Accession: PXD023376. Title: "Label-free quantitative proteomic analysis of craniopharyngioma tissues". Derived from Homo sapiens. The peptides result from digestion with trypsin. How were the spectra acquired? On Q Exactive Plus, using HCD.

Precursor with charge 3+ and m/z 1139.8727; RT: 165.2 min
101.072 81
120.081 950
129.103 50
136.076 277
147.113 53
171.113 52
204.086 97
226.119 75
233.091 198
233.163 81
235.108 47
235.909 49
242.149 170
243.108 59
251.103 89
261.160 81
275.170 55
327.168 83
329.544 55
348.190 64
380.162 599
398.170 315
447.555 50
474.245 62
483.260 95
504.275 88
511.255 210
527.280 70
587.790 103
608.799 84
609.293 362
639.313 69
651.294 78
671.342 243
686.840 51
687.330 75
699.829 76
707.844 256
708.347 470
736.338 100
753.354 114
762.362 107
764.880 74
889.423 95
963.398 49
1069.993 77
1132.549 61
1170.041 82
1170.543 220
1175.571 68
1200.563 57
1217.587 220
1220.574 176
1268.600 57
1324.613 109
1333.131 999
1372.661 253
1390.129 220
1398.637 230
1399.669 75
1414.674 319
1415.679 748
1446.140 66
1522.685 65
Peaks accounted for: 147.113 (y1), 275.170 (y2), 504.275 (y4), 762.362 (y6), 1217.587 (y10), 609.293 (y10^2+), 1415.679 (y12), 708.347 (y12^2+), 764.880 (y13^2+), 1069.993 (y18^2+), 1170.041 (y20^2+), 1220.574 (y21^2+), 1333.131 (y23^2+), 1390.129 (y24^2+), 251.103 (b2), 398.170 (b3), 511.255 (b4), 639.313 (b5), 753.354 (b6), 129.103 (y1-H2O), 1200.563 (y10-NH3), 651.294 (y11-NH3^2+), 1398.637 (y12-NH3), 699.829 (y12-NH3^2+), 1324.613 (y23-NH3^2+), 233.091 (b2-H2O), 380.162 (b3-H2O), 736.338 (b6-NH3), 483.260 (a4), 226.119 (internal PQ), 233.163 (internal FL-CO), 235.108 (internal SF), 242.149 (internal LQ), 243.108 (internal QN), 261.160 (internal FL), 327.168 (internal PQT), 348.190 (internal SFL), 527.280 (internal PQTSL), 101.072 (imm Q), 120.081 (imm F), 136.076 (imm Y), 1170.543 (y20^2+ 13C)
Leading candidate: YSFLQNPQTSLC(+57.02)FSESIPTPSN(+0.98)REETQQK - 0.90
Modifications: carbamidomethylation on C12 and deamidation on N22
Elemental formula: C147H225N39O53S
Calculated mass: 3416.5831 Da
Matched intensity: 79%
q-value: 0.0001
From protein: Somatotropin (GH1, P01241)
Protein's organism: Homo sapiens